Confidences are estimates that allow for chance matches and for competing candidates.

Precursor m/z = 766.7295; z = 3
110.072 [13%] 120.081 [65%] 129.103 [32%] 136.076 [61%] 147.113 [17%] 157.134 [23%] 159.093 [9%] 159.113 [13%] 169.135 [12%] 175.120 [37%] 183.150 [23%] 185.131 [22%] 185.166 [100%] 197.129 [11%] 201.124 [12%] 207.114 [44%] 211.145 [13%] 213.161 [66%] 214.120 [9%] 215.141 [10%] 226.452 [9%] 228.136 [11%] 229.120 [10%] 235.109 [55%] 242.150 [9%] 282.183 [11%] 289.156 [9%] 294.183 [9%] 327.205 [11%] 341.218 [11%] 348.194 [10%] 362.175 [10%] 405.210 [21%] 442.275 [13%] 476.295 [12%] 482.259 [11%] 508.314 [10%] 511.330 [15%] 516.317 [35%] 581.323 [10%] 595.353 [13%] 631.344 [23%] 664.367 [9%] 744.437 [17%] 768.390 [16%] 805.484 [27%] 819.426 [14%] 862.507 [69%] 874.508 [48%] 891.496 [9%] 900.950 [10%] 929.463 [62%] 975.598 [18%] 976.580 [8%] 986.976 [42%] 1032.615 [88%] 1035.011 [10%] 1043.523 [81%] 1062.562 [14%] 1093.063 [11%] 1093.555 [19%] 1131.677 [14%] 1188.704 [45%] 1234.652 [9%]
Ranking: unknown

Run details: Proteins were proteolysed with trypsin. Spectra were acquired by HCD fragmentation.